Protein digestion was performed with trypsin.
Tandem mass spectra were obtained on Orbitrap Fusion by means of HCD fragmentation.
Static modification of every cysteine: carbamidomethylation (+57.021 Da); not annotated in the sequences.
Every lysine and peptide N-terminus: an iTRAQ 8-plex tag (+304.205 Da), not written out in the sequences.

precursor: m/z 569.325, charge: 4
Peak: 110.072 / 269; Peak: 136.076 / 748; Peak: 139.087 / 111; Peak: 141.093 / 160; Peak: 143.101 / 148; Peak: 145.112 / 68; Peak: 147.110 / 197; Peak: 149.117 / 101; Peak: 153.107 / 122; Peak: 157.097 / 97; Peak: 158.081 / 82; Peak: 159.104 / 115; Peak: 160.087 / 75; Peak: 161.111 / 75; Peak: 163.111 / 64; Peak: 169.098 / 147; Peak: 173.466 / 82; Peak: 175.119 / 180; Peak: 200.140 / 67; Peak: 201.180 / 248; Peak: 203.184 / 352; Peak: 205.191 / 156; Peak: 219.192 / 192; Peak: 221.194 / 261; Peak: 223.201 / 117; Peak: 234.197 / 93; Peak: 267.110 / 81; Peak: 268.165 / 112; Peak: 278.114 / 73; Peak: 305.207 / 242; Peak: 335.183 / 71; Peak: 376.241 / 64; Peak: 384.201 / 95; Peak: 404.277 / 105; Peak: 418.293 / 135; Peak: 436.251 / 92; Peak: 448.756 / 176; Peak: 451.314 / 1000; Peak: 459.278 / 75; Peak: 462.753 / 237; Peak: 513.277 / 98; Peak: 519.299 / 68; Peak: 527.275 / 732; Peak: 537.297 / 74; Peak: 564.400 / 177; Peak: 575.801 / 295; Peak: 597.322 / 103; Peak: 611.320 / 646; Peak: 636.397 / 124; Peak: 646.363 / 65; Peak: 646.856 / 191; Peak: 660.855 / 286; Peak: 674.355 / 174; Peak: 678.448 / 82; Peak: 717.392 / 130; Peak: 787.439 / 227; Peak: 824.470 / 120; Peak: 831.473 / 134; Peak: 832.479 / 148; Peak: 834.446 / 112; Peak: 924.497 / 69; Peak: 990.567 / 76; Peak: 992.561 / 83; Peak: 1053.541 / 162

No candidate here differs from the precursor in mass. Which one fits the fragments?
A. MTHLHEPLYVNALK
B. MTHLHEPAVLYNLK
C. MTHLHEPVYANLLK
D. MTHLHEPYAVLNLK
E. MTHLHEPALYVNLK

B.

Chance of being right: 99%
Ion assignments: 110.07 -> immonium H, 136.08 -> immonium Y, 169.10 -> int. PA, 267.11 -> int. HE, 268.17 -> int. PAV, 278.11 -> int. YN, 384.20 -> b7^3+, 436.25 -> b1, 451.31 -> y1, 462.75 -> b5^2+, 527.28 -> b6^2+, 537.30 -> b2, 564.40 -> y2, 575.80 -> b7^2+, 611.32 -> b8^2+, 646.36 -> a3, 660.86 -> b9^2+, 674.36 -> b3, 678.45 -> y3, 717.39 -> b10^2+, 787.44 -> b4, 824.47 -> y4-17, 924.50 -> b5, 1053.54 -> b6